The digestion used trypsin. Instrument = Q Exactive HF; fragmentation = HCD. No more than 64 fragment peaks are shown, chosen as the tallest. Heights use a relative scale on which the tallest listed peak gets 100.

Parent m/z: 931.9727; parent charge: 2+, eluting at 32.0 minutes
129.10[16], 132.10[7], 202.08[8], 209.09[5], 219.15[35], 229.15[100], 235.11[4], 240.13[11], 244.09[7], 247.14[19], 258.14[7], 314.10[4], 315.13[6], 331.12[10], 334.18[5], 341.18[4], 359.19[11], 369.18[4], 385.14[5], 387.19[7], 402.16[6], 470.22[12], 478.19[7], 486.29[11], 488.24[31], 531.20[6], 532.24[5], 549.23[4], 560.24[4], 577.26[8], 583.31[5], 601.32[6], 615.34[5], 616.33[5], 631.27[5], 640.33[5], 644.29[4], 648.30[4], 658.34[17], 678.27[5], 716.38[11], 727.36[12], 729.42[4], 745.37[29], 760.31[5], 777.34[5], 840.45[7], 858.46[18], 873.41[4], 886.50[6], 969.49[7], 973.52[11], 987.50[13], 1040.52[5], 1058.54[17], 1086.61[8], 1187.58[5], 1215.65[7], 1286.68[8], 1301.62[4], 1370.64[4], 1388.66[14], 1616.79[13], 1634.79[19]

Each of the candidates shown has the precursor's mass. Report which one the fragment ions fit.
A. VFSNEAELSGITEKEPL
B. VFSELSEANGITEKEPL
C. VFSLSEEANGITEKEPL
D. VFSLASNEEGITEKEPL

A

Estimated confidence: 0.99
Peak labels: 132.10 -> y1; 202.08 -> int(SN); 219.15 -> a2; 229.15 -> y2; 235.11 -> int(FS); 240.13 -> int(EK-H2O); 244.09 -> int(NE); 247.14 -> b2; 258.14 -> int(EK); 315.13 -> int(NEA); 331.12 -> int(SNE); 334.18 -> b3; 341.18 -> int(TEK-H2O); 359.19 -> int(TEK); 369.18 -> int(EKE-H2O); 387.19 -> int(EKE); 402.16 -> int(SNEA); 478.19 -> int(FSNE); 486.29 -> y4; 488.24 -> int(TEKE); 560.24 -> b5-NH3; 577.26 -> b5; 615.34 -> y5; 631.27 -> b6-NH3; 648.30 -> b6; 716.38 -> y6; 760.31 -> b7-NH3; 777.34 -> b7; 873.41 -> b8-NH3; 886.50 -> y8; 973.52 -> y9; 1086.61 -> y10; 1215.65 -> y11; 1286.68 -> y12; 1616.79 -> y15; 1634.79 -> b15